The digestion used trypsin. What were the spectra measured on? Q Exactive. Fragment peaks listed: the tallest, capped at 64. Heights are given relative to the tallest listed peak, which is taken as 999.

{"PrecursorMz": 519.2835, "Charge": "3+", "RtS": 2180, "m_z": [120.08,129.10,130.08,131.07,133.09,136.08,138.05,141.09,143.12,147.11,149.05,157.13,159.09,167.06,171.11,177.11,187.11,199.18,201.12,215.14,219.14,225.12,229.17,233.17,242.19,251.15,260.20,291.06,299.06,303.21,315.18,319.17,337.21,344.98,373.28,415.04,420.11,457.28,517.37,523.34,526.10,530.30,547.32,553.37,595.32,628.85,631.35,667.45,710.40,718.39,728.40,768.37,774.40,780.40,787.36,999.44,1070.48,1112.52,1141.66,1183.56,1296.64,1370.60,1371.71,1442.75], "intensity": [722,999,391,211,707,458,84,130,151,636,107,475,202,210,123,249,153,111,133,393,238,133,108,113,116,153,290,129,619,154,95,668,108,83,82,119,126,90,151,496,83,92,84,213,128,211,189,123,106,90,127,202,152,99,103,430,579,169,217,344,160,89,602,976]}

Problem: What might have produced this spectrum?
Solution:
  IADDLDRTPGEILK (prob. 0.99)

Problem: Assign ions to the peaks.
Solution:
y1-H2O	129.10
y1-NH3	130.08
y1	147.11
a2	157.13
y2-H2O	242.19
y2	260.20
y3	373.28
y8²⁺	457.28
y11²⁺	628.85
y10	1141.66
b11	1183.56
b12	1296.64
y12	1371.71
y13	1442.75

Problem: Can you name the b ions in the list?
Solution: b11 and b12.

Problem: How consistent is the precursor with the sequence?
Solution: The calculated value is m/z 519.2824, and the resulting error is +2.1 ppm.